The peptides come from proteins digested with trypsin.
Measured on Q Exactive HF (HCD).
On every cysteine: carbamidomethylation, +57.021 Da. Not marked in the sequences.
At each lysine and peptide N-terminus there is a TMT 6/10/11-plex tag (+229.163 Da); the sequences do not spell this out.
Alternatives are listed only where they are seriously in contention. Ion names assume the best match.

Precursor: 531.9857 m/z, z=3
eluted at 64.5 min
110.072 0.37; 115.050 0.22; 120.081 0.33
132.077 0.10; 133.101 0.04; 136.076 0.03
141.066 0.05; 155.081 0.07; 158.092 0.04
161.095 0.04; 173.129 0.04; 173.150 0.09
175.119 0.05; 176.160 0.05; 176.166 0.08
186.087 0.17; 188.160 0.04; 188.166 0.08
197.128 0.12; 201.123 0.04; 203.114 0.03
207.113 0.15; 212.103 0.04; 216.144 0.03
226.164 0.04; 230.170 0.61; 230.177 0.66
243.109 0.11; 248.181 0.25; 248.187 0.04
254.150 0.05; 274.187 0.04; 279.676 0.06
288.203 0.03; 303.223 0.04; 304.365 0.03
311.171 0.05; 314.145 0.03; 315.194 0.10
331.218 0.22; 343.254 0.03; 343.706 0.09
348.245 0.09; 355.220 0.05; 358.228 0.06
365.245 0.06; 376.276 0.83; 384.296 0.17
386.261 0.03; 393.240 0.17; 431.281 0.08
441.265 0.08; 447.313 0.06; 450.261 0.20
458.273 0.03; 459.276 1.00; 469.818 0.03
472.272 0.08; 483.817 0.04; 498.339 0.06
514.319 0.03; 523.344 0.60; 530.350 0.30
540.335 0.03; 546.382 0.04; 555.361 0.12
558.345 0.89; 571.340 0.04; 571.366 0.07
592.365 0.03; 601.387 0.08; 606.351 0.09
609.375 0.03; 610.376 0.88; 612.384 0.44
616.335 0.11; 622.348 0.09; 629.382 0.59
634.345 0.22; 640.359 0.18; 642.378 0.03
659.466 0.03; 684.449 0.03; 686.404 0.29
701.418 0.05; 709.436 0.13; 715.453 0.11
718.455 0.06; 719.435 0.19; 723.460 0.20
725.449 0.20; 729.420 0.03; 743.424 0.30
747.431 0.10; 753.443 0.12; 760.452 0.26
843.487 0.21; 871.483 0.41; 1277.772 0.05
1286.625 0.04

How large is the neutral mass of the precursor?
Neutral mass = 3 × (m/z − 1.00728) = 1592.935 Da.

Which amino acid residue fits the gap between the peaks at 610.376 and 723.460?
The residue mass of leucine or isoleucine (L/I) is 113.084, which matches the gap of 113.084.

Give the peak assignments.
mz,ion
376.276,y1
523.344,y2
610.376,y3
723.460,y4
331.218,b1
459.276,b2
558.345,b3
629.382,b4
686.404,b5
743.424,b6
871.483,b7
592.365,y3-H2O
441.265,b2-H2O
540.335,b3-H2O
303.223,a1
431.281,a2
530.350,a3
601.387,a4
843.487,a7
115.050,internal-GG
158.092,internal-GQ-CO
173.129,internal-LS-CO
186.087,internal-GQ
201.123,internal-LS
243.109,internal-GGQ
314.145,internal-AGGQ
120.081,F immonium
230.170,intact tag

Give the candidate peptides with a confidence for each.
1. TQVAGGQLSFK	99%